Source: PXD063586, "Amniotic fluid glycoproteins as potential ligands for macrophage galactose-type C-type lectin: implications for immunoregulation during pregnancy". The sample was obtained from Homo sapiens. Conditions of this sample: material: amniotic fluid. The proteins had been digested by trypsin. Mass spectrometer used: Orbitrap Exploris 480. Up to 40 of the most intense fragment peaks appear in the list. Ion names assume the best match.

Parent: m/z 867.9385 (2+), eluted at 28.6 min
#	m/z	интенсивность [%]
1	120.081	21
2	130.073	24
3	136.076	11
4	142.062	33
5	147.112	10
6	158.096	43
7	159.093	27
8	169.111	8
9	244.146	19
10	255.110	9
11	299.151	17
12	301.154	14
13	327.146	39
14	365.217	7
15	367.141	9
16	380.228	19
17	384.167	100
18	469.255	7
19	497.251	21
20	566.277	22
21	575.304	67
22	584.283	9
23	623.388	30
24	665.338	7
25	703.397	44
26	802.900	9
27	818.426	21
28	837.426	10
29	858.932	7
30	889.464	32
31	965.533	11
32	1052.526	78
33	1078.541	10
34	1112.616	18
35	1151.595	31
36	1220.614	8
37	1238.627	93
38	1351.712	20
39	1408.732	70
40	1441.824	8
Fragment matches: 136.076 = immonium Y; 147.112 = y1; 159.093 = immonium W; 299.151 = a2; 327.146 = b2; 367.141 = b3-NH3; 384.167 = b3; 469.255 = a4; 497.251 = b4; 566.277 = b5-H2O; 575.304 = y5; 584.283 = b5; 665.338 = b6-H2O; 703.397 = y6; 818.426 = y7; 858.932 = parent-H2O²⁺; 889.464 = y8; 1052.526 = y9; 1151.595 = y10; 1220.614 = y11-H2O; 1238.627 = y11; 1351.712 = y12; 1408.732 = y13
Candidate sequences:
* [+26.0157]-NWGLSVYADKPETTK - 0.85
Mass error: -0.0 ppm
Matched intensity: 72%
From protein: Alpha-1-acid glycoprotein 1 (ORM1, P02763)
Position in protein: 139-153
Precursor neutral mass: 1733.862 Da
Order not fixed by the main ion series: N1-W2, P11-T14